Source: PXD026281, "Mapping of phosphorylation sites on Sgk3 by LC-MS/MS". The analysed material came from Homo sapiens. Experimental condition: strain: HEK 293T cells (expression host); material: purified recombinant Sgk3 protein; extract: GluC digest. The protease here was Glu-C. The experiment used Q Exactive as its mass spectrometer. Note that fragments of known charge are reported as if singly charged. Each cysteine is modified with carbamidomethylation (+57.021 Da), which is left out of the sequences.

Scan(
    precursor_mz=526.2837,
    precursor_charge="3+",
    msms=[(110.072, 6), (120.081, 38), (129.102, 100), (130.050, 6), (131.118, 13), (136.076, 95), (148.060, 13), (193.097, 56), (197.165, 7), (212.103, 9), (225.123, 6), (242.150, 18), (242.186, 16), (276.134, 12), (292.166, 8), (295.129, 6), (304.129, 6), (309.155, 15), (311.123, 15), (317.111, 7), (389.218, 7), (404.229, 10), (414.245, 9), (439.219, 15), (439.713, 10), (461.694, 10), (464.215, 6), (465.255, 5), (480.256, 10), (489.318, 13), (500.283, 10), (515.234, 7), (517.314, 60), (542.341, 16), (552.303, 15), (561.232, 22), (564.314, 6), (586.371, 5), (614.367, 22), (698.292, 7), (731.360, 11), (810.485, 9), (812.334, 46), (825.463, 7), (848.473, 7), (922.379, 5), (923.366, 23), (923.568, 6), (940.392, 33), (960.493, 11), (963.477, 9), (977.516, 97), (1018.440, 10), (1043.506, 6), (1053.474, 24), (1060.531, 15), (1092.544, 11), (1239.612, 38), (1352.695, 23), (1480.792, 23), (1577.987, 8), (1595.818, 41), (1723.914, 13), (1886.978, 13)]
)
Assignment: KFQIPPNAELKYE
Confidence in the match: confident
Other possibilities: none
Calculated monoisotopic mass: 1575.8297 Da
Precursor error: -0.3 ppm
Backbone bonds with an ion: 8 of 12
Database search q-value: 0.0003
Protein match: Peptidyl-prolyl cis-trans isomerase FKBP4 (FKBP4, Q02790)
Position in protein: 234-246
Taxon: Homo sapiens
Stretches of unproven order: K1-Q3, P6-N7, A8-E9
Fragment ions: imm F = 120.081 | y1-H2O+ = 130.050 | imm Y = 136.076 | y1+ = 148.060 | int(PPN) = 309.155 | y2+ = 311.123 | int(FQI) = 389.218 | b3+ = 404.229 | y3+ = 439.219 | a4+ = 489.318 | b4-NH3+ = 500.283 | b4+ = 517.314 | y4+ = 552.303 | a5+ = 586.371 | b5+ = 614.367 | b7+ = 825.463 | y8+ = 963.477 | y9-NH3+ = 1043.506 | y9+ = 1060.531